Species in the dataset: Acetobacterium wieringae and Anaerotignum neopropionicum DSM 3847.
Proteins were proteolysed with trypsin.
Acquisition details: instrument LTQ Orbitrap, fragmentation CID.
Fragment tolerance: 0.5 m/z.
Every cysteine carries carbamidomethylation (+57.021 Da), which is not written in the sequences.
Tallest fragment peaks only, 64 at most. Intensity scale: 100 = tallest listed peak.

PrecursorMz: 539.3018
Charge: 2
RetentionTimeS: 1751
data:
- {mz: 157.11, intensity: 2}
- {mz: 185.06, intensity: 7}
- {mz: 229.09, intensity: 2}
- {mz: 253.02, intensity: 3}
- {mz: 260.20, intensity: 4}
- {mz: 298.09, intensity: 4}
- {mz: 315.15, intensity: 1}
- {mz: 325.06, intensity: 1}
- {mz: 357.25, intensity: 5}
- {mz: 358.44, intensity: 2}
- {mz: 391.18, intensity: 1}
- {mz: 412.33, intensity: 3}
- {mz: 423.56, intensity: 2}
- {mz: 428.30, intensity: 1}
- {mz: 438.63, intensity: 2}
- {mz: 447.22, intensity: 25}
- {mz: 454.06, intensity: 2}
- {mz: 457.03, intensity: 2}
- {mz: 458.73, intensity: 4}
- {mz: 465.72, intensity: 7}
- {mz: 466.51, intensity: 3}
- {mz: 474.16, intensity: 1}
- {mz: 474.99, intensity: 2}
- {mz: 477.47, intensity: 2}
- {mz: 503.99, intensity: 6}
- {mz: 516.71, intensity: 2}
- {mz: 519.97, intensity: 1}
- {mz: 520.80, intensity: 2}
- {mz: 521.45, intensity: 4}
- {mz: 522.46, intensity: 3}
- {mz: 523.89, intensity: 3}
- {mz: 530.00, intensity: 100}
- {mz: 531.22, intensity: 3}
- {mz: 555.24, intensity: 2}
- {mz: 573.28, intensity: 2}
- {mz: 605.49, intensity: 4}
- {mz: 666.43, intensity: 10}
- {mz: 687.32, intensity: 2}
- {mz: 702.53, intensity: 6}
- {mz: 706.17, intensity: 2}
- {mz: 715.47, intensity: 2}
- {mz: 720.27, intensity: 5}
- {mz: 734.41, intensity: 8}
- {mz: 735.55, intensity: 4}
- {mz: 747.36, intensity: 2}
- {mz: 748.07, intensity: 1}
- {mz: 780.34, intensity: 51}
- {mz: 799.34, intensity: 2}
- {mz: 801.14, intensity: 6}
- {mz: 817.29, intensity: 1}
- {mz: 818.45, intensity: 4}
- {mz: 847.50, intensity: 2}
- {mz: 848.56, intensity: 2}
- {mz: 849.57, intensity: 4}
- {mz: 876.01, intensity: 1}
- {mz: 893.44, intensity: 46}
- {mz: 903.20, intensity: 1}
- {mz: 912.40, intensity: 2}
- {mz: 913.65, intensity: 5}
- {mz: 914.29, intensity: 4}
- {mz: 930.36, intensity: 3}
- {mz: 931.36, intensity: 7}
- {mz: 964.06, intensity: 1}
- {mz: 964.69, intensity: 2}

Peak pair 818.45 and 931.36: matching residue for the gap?
The residue matching the gap of 112.91 is leucine or isoleucine (L/I), residue mass 113.08.

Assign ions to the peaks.
260.20: y2 | 666.43: y5 | 780.34: y6 | 893.44: y7 | 447.22: y7^2+ | 503.99: y8^2+ | 185.06: b2 | 298.09: b3 | 412.33: b4 | 818.45: b7 | 931.36: b8 | 914.29: b8-NH3 | 530.00: prec-H2O^2+

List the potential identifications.
  ALINENYLK | 99%

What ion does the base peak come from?
mz=530.00; ion=prec-H2O^2+; description=the whole peptide after loss of water

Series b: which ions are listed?
b2, b3, b4, b7 and b8.

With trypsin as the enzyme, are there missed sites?
Zero missed sites.

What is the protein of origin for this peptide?
LL-diaminopimelate aminotransferase (dapL, A0A1F2PM16, Acetobacterium wieringae), residues 2 to 10.